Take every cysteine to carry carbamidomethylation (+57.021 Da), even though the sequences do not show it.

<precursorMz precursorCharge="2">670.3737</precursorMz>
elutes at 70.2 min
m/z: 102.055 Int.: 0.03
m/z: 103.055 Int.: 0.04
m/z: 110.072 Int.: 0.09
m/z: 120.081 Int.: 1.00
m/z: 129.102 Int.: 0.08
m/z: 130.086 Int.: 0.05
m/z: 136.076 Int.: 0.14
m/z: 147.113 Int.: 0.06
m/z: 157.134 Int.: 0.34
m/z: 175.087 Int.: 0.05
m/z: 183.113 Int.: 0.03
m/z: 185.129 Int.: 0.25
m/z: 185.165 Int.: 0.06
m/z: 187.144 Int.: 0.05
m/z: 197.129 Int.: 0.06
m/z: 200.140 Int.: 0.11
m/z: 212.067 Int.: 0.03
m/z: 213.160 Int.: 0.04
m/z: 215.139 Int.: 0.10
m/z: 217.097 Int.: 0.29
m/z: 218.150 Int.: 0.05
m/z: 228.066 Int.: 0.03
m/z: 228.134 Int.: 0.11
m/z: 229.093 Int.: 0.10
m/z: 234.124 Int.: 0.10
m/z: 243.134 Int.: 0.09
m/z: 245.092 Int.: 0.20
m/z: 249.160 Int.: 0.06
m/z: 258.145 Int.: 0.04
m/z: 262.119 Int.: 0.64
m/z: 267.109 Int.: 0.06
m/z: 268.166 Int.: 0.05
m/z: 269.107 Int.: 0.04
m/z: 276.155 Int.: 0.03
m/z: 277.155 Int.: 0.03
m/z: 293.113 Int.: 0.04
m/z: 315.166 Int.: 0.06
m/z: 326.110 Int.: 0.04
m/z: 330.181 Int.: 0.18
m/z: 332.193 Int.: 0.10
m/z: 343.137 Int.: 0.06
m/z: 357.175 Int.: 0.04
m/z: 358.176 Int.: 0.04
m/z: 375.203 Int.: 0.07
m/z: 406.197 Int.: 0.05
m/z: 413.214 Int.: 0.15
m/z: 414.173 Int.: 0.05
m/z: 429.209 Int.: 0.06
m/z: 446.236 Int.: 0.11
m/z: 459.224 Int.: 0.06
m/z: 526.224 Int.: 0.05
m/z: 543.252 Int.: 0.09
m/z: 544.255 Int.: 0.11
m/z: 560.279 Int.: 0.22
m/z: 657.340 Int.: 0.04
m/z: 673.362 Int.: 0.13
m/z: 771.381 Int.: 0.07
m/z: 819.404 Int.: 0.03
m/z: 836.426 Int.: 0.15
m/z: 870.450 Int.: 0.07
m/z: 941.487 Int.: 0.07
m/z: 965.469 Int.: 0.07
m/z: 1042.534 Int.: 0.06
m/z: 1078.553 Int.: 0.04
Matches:
1) AILTAVNIMHEK | 99%
Molecular formula: C59H102N16O17S
Backbone bonds with an ion: 10 of 11
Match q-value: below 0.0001
Measured neutral mass: 1338.733 Da
Peak identities:
immonium E: 102.055
immonium H: 110.072
y1-H2O: 129.102
y1-NH3: 130.086
y1: 147.113
a2: 157.134
b2: 185.129
y2-H2O: 258.145
y2: 276.155
y3: 413.214
y4: 544.255
y5: 657.340
y6: 771.381
y7: 870.450
y8: 941.487
y9: 1042.534

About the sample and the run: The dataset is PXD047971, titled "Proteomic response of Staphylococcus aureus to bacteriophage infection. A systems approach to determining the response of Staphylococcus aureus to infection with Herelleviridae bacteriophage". Derived from Staphylococcus aureus. The digest was prepared with trypsin. Note that the instrument was Q Exactive HF.